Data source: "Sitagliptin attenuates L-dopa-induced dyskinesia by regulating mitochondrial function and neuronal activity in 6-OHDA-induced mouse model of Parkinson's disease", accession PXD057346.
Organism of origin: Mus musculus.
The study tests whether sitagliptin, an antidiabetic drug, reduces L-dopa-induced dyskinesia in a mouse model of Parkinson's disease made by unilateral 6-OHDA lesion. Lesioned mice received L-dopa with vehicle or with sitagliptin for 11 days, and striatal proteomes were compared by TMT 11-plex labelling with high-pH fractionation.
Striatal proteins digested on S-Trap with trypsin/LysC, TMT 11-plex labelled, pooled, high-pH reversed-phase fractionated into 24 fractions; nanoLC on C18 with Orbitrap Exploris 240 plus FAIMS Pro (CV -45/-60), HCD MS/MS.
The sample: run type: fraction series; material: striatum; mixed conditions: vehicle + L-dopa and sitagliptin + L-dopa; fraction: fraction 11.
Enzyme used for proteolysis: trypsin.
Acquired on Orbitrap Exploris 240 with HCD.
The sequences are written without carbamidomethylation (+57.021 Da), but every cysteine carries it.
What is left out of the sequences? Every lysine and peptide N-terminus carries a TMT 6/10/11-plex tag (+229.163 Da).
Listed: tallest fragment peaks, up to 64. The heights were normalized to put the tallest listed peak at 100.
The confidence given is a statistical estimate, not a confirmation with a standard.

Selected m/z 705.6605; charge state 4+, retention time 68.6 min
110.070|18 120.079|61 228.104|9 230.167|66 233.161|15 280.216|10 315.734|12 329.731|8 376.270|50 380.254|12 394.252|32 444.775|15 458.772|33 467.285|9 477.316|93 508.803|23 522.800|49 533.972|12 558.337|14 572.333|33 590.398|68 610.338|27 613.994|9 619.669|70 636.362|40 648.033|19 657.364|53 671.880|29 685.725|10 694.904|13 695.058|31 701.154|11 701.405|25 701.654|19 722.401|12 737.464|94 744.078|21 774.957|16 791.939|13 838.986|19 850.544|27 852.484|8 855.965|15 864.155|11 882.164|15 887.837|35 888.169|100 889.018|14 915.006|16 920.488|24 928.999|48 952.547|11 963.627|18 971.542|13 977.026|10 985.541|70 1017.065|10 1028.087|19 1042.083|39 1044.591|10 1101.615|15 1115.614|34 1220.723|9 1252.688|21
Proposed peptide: KAEEQVQATRQELIFLTK
Estimated probability: 0.99
Next best: n/a
Chemical formula: C118[13C]12H218N29[15N]3O36
Theoretical neutral mass: 2818.6525 Da
Precursor mass error: -14.0 ppm
Explained intensity: 73%
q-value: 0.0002
From protein: Tax1-binding protein 1 homolog (Tax1bp1, Q3UKC1)
Location: 358-375
Protein's organism: Mus musculus
Neutral mass: 2818.613 Da
Marked peaks:
- F immonium, 120.079
- intact tag, 230.167
- b2++, 329.731
- y1, 376.270
- b3++, 394.252
- b4++, 458.772
- y2, 477.316
- b5++, 522.800
- b10+++, 533.972
- b6++, 572.333
- y3, 590.398
- b12+++, 619.669
- b7++, 636.362
- b13+++, 657.364
- b8++, 671.880
- b14+++, 695.058
- prec-H2O++++, 701.154
- prec-NH3++++, 701.405
- prec-NH3++++ isotope, 701.654
- b9++, 722.401
- y4, 737.464
- b15+++, 744.078
- y11++, 774.957
- b10-NH3++, 791.939
- y12++, 838.986
- y5, 850.544
- b11-NH3++, 855.965
- b12-NH3++, 920.488
- b12++, 928.999
- y14++, 952.547
- y6, 963.627
- b13-NH3++, 977.026
- b13++, 985.541
- y15++, 1017.065
- b14++, 1042.083
- b5, 1044.591
- b15++, 1115.614
- y8, 1220.723